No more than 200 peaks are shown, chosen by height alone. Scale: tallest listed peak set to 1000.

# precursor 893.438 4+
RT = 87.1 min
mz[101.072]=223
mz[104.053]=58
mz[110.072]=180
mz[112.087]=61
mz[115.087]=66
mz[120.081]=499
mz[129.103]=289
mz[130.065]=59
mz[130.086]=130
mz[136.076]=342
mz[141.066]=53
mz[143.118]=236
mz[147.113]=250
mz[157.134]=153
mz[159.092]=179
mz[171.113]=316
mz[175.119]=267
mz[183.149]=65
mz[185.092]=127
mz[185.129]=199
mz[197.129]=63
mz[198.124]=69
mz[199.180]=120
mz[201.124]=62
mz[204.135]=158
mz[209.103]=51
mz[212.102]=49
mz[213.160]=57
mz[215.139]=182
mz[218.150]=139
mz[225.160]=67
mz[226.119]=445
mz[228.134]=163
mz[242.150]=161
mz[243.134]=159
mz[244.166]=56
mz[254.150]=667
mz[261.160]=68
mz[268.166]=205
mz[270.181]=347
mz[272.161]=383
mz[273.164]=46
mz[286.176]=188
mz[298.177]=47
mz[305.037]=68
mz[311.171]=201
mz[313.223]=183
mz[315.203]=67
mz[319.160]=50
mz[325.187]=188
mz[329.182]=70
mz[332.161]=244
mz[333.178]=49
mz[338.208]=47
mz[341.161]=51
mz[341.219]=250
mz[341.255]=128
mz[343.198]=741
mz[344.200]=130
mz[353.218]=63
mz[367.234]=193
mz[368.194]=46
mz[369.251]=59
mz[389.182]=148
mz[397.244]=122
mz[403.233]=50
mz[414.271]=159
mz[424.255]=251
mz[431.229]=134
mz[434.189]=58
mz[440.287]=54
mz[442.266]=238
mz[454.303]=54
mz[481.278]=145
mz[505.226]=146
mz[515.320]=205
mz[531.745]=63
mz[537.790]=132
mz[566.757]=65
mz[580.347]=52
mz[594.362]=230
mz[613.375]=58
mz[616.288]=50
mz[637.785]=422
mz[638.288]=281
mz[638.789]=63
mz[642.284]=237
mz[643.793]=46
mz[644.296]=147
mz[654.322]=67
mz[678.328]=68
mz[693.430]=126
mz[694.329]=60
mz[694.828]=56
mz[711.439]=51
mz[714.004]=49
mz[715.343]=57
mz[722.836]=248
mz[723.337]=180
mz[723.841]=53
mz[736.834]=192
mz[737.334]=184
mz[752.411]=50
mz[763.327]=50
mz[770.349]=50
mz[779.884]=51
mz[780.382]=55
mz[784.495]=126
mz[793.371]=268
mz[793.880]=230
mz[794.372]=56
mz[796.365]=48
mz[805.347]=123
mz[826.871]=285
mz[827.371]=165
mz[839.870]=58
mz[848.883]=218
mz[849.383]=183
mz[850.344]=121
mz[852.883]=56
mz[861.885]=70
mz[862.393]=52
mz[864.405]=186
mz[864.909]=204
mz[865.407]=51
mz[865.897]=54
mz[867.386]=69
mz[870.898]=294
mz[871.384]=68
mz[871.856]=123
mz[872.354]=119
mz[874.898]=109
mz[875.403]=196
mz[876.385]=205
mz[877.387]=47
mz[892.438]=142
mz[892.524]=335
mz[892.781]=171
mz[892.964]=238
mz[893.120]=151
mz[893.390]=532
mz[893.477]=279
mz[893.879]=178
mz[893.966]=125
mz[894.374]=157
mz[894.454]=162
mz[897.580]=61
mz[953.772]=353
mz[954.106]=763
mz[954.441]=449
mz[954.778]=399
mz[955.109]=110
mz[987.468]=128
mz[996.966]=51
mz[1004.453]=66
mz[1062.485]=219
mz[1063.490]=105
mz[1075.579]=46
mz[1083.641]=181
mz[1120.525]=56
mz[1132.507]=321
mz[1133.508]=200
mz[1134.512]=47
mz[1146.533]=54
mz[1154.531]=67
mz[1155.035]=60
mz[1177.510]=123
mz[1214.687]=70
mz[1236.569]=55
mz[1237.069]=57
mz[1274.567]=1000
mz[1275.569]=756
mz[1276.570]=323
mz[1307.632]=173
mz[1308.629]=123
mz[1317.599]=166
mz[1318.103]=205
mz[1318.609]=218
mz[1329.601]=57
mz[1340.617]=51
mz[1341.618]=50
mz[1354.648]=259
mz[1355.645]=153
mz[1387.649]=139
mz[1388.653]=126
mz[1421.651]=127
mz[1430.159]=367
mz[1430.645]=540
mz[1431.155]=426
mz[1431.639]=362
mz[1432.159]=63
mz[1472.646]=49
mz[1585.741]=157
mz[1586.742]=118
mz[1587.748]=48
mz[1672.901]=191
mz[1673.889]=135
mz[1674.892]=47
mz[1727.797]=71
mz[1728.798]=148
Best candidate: GTIAVGLVPQYYSLDHQPGWLPDSVAYHADDGK as its M+1 isotope (confidence 0.90)
Monoisotopic mass: 3568.7263 Da; Matched intensity: 53%; Species: Homo sapiens; Precursor neutral mass: 3569.723 Da (M+1 peak)
Peak assignments:
y1	147.113
y2	204.135
y3	319.160
y4	434.189
y5	505.226
y6	642.284
y7	805.347
y8	876.385
y10	1062.485
y10^2	531.745
y11	1177.510
y12	1274.567
y12^2	637.785
y13	1387.649
y13^2	694.329
y16	1727.797
y16^2	864.405
y18^2	996.966
y21^2	1154.531
y23^2	1317.599
y25^2	1430.159
y25^3	953.772
b3	272.161
b4	343.198
b5	442.266
b8	711.439
y1-H2O	129.103
y1-NH3	130.086
y25-NH3^2	1421.651
b2-H2O	141.066
b3-H2O	254.150
b4-H2O	325.187
b5-H2O	424.255
b6-H2O	481.278
b7-H2O	594.362
b8-H2O	693.430
a3	244.166
a4	315.203
a5	414.271
internal-AV-CO	143.118
internal-IA-CO	157.134
internal-AV	171.113
internal-IA	185.129
internal-VP	197.129
internal-PQ-CO	198.124
internal-SL	201.124
internal-HA	209.103
internal-LV	213.160
internal-TI	215.139
internal-PQ	226.119
internal-AVG	228.134
internal-TIA-H2O	268.166
internal-VGL	270.181
internal-TIA	286.176
internal-PGW	341.161
internal-IAVG	341.219
internal-GLVP	367.234
internal-VGLV	369.251
internal-PQY	389.182
immonium Q	101.072
immonium H	110.072
immonium Y	136.076
immonium W	159.092
b3 13C	273.164
b4 13C	344.200
y12^2 13C	638.288
y12^2 13C2	638.789
y13^2 13C	694.828
y16^2 13C	864.909
y16^2 13C2	865.407
y8 13C	877.387
y25^3 13C	954.106
y25^3 13C2	954.441
y25^3 13C3	954.778
y10 13C	1063.490
y21^2 13C	1155.035
y12 13C	1275.569
y12 13C2	1276.570
y23^2 13C	1318.103
y23^2 13C2	1318.609
y13 13C	1388.653
y16 13C	1728.798

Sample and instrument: Sample origin: Homo sapiens. The sample: material: kidney tissue; method: LC-MS/MS, Q Exactive HF. The enzyme used for digestion was trypsin. Precursor fragmentation: HCD.